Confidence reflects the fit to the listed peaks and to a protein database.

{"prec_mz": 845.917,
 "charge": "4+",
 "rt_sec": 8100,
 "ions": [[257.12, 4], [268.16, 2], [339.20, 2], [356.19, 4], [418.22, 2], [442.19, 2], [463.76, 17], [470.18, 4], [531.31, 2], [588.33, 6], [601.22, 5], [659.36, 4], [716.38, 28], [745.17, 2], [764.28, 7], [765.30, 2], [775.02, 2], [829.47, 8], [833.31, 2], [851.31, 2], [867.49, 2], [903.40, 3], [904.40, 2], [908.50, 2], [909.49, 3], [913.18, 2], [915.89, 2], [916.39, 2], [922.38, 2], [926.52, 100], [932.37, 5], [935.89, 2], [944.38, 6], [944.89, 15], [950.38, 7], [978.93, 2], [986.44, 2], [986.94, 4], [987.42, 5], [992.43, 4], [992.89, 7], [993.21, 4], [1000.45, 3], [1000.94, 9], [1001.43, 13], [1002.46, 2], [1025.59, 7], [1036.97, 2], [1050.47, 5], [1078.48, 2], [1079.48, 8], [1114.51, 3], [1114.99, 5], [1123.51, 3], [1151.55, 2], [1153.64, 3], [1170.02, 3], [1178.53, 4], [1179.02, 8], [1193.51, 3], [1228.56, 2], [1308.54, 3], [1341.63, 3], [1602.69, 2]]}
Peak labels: 257.12 -> internal GAQ, 268.16 -> internal PIG, 339.20 -> internal PIGA, 356.19 -> internal VGAQ, 418.22 -> y3, 442.19 -> a5, 463.76 -> y9^2, 470.18 -> b5, 531.31 -> y4, 588.33 -> y5, 601.22 -> b6, 659.36 -> y6, 716.38 -> y7, 764.28 -> b7, 829.47 -> y8, 833.31 -> b8-H2O, 851.31 -> b8, 909.49 -> y9-NH3, 926.52 -> y9, 932.37 -> b9-H2O, 950.38 -> b9, 1000.45 -> b19^2, 1025.59 -> y10, 1078.48 -> b10, 1079.48 -> b10+i, 1153.64 -> y11, 1193.51 -> b11
Best match: GGSMHMYSVKN[+0.9840]NFFGGNGIVGAQVPIGAGLGWR via the M+1 peak 0.45; GGSMHMYSVKNNFFGGN[+0.9840]GIVGAQVPIGAGLGWR via the M+1 peak 0.35; GGSMHMYSVKNN[+0.9840]FFGGNGIVGAQVPIGAGLGWR via the M+1 peak 0.05
Precursor neutral mass: 3379.639 Da (M+1 peak)

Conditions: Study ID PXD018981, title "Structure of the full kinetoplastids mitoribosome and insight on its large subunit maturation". Organisms in this study: Leishmania tarentolae and Trypanosoma cruzi cruzi. The protease used was trypsin. Analysis was carried out on Q Exactive.